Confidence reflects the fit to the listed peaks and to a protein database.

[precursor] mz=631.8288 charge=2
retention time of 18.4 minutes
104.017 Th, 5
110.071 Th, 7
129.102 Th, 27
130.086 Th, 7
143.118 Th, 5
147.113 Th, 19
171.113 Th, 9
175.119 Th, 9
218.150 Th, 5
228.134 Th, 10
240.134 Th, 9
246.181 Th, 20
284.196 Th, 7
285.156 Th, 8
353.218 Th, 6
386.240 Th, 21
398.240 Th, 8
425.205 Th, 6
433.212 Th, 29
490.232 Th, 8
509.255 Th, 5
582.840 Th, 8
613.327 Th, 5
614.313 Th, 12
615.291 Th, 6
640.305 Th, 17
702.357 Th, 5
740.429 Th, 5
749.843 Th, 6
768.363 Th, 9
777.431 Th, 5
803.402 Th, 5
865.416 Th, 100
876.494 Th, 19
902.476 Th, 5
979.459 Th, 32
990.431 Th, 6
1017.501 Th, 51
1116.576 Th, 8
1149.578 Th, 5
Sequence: LGINPQSQSYR, near certain
PTMs: none
Chemical formula: C54H87N17O18
Explained intensity: 46%
Taxon: Akkermansia muciniphila
Peak labels:
- a2, 143.118
- b2, 171.113
- y1, 175.119
- IN internal, 228.134
- b3, 284.196
- GIN internal, 285.156
- b4, 398.240
- y7++, 433.212
- y8++, 490.232
- y5, 640.305
- y6, 768.363
- y7, 865.416
- y8, 979.459
Probably co-isolated: ATRFPETVDVK, 2+, precursor 631.84. Ions: y1 147.113, y2 246.181, b6 702.357, b7 803.402, b8 902.476, b9 1017.501, b10 1116.576

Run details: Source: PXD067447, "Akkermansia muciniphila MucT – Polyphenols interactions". Organism of origin: Akkermansia muciniphila ATCC BAA-835. Recorded for this sample: strain: MucT (ATCC BAA-835); material: cells; medium: basal medium; treatment: vehicle control; time: 21 h. Digest: trypsin. How were the spectra acquired? On Orbitrap Exploris 480, using HCD.